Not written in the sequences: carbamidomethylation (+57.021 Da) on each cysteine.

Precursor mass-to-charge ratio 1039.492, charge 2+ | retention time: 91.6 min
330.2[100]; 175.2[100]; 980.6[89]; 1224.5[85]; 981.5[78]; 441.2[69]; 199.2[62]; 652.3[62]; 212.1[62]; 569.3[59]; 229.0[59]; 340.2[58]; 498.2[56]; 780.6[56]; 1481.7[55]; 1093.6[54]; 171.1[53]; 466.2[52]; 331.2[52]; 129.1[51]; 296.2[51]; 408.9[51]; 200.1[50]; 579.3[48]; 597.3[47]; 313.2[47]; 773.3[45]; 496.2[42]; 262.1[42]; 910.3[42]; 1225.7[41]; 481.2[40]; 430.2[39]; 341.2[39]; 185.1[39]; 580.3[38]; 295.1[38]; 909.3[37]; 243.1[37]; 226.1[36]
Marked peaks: 175.2 (y1) | 262.1 (y2) | 466.2 (y4) | 652.3 (y5) | 780.6 (y6) | 980.6 (y8) | 1093.6 (y9) | 1224.5 (y10) | 1481.7 (y13) | 199.2 (b2) | 313.2 (b3) | 441.2 (b4) | 498.2 (b5) | 597.3 (b6) | 295.1 (b3-H2O) | 481.2 (b5-NH3) | 579.3 (b6-H2O) | 171.1 (a2) | 569.3 (a6) | 1225.7 (y10+i)
Interpretation: TPNQGVGAEMIAEQWGFSR (high)
Elemental formula: C90H136N26O29S | Share of listed intensity explained: 53% | Organism: Mycolicibacterium smegmatis | Order taken from the database: T1-P2, G7-E9, A12-E13, G16-F17

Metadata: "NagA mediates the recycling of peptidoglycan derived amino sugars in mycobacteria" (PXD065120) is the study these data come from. Sampled organism(s): Mycolicibacterium smegmatis. Recorded for this sample: material: whole cells; medium: Middlebrook 7H9; time: mid-exponential phase (OD600 0.8); genotype: nagA deletion mutant. Digest: trypsin. The instrument used was Orbitrap Fusion. Fragments were measured at unit resolution, so match them within 0.5 m/z.